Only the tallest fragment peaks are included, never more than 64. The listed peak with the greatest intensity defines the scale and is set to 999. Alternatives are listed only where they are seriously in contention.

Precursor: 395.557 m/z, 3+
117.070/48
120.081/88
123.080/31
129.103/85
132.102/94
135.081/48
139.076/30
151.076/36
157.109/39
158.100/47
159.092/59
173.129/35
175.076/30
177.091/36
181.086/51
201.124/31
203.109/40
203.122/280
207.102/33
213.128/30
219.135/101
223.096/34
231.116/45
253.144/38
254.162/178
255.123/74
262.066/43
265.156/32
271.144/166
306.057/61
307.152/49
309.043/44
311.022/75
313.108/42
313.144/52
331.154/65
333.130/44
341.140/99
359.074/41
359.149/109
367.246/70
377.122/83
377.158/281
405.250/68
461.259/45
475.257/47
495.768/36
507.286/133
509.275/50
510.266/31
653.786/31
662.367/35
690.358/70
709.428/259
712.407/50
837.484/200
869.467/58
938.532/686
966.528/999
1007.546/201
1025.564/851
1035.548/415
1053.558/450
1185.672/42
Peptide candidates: {"RPLWRQESL": 0.99}
Modifications: none; Molecular formula: C53H85N17O14; Calculated mass: 1183.6462 Da; Matched intensity: 57%; Bonds covered: 6 of 8; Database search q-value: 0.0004; Protein: NLR family CARD domain-containing protein 4 (NLRC4, Q9NPP4); Protein positions: 526-534; Measured neutral mass: 1183.649 Da
Peak labels:
117.070/48 = none
120.081/88 = none
123.080/31 = none
129.103/85 = none
132.102/94 = y1
135.081/48 = none
139.076/30 = none
151.076/36 = none
157.109/39 = none
158.100/47 = none
159.092/59 = imm. W
173.129/35 = none
175.076/30 = none
177.091/36 = none
181.086/51 = none
201.124/31 = y2-18
203.109/40 = none
203.122/280 = none
207.102/33 = none
213.128/30 = none
219.135/101 = y2
223.096/34 = none
231.116/45 = none
253.144/38 = none
254.162/178 = b2
255.123/74 = none
262.066/43 = none
265.156/32 = none
271.144/166 = none
306.057/61 = none
307.152/49 = none
309.043/44 = none
311.022/75 = none
313.108/42 = none
313.144/52 = none
331.154/65 = none
333.130/44 = none
341.140/99 = none
359.074/41 = none
359.149/109 = none
367.246/70 = b3
377.122/83 = none
377.158/281 = none
405.250/68 = none
461.259/45 = none
475.257/47 = b7-17^2
495.768/36 = none
507.286/133 = none
509.275/50 = none
510.266/31 = none
653.786/31 = none
662.367/35 = none
690.358/70 = none
709.428/259 = b5
712.407/50 = none
837.484/200 = b6
869.467/58 = none
938.532/686 = a7
966.528/999 = b7
1007.546/201 = none
1025.564/851 = a8
1035.548/415 = b8-18
1053.558/450 = b8
1185.672/42 = none

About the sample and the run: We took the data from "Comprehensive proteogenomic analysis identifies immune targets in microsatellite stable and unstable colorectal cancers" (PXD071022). The sample was sourced from Homo sapiens. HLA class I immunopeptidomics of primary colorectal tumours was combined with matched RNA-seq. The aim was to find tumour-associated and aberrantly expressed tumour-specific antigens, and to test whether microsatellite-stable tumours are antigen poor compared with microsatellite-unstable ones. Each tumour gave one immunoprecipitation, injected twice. Conditions of this sample: material: primary tumor tissue (colon); clinical group: colorectal adenocarcinoma; extract: HLA class I peptides (W6/32 immunoprecipitation). No protease was used to prepare these peptides. Analysis was carried out on Orbitrap Ascend.